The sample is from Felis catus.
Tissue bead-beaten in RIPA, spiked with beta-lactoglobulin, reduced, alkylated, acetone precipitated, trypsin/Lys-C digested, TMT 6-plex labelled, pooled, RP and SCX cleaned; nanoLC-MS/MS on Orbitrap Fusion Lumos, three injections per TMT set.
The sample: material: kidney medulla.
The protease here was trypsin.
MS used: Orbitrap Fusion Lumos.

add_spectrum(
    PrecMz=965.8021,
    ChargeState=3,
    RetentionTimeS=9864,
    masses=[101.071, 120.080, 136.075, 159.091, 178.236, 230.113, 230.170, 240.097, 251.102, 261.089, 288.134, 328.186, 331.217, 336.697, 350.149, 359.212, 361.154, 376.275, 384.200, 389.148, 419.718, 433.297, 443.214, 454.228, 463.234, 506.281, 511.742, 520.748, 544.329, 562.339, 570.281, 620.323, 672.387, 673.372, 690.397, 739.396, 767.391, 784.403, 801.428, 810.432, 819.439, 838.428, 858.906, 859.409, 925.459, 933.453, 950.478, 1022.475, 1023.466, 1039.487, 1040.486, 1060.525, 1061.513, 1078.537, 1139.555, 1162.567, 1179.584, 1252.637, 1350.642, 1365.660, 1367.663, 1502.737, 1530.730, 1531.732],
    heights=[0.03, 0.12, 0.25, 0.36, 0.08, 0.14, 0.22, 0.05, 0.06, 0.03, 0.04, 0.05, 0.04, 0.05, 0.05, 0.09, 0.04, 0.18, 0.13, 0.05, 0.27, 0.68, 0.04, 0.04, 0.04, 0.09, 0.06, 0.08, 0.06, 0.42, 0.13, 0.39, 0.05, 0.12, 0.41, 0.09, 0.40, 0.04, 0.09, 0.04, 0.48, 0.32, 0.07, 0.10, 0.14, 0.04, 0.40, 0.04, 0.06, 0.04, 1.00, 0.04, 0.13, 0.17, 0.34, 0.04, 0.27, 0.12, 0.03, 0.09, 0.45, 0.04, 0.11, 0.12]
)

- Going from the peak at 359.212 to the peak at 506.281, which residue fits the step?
  The separation is 147.069, consistent with phenylalanine (F) at residue mass 147.068.

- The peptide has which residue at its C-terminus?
  That is lysine (K).

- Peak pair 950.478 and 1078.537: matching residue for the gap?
  The match is glutamine (Q): gap 128.059, residue mass 128.059.

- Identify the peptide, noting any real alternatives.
  [TMT6plex]-EFNFASDVLDYWTQMEQEGK[TMT6plex], probability 99%

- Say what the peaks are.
  101.071: imm(Q) | 120.080: imm(F) | 136.075: imm(Y) | 159.091: imm(W) | 230.113: internal TQ | 230.170: whole tag | 261.089: internal ME | 288.134: internal WT | 328.186: internal DVL | 331.217: a1 | 336.697: y4-H2O 2+ | 350.149: internal YW | 359.212: b1 | 361.154: internal TQM | 376.275: y1 | 389.148: internal QME | 433.297: y2 | 443.214: internal DVLD | 506.281: b2 | 544.329: y3-H2O | 562.339: y3 | 620.323: b3 | 672.387: y4-H2O | 673.372: y4-NH3 | 690.397: y4 | 739.396: a4 | 767.391: b4 | 801.428: y5-H2O | 810.432: a5 | 819.439: y5 | 838.428: b5 | 925.459: b6 | 933.453: y6-NH3 | 950.478: y6 | 1022.475: b7-H2O | 1023.466: b7-NH3 | 1040.486: b7 | 1060.525: y7-H2O | 1061.513: y7-NH3 | 1078.537: y7 | 1139.555: b8 | 1162.567: y8-NH3 | 1179.584: y8 | 1252.637: b9 | 1350.642: b10-NH3 | 1365.660: y9 | 1367.663: b10 | 1502.737: a11 | 1530.730: b11 | 1531.732: b11 isotope

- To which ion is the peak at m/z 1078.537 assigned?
  At m/z 1078.537 the ion is y7, which denotes the last 7 residues (QMEQEGK), charge 1+.

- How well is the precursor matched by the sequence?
  The m/z calculates to 965.8019, so the error is +0.2 ppm.

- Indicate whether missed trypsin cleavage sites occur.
  None were missed.